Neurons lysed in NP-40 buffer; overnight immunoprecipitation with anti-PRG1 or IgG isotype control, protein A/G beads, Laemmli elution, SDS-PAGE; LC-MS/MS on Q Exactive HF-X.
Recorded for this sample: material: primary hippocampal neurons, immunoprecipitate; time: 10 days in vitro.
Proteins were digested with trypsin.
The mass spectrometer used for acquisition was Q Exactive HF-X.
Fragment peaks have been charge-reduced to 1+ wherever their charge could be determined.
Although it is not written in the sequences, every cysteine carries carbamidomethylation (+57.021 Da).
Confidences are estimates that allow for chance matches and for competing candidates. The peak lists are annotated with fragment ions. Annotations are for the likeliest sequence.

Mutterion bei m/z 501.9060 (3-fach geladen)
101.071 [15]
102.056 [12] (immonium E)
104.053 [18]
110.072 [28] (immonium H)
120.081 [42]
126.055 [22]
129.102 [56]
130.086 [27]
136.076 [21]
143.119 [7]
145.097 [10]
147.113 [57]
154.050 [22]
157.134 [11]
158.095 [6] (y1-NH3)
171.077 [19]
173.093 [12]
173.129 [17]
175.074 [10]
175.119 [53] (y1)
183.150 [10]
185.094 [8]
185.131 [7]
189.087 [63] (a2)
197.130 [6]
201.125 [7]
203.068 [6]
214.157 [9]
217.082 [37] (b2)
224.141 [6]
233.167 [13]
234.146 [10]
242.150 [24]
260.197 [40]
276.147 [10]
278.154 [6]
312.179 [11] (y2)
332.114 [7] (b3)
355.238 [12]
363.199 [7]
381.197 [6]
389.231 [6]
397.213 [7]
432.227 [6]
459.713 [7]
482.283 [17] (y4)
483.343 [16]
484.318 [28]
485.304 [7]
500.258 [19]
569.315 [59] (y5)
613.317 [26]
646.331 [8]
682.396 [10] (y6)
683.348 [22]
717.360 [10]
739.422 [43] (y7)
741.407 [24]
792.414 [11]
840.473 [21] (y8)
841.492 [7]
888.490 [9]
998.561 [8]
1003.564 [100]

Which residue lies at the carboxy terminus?
R, that is, arginine.

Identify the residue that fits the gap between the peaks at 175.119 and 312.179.
The separation is 137.060, consistent with histidine (H) at residue mass 137.059.

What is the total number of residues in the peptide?
15 residues.

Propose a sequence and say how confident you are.
SEDSSGTTGLSGLHR
Conf.: high, 99%

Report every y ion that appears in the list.
y1, y2, y4, y5, y6, y7 and y8.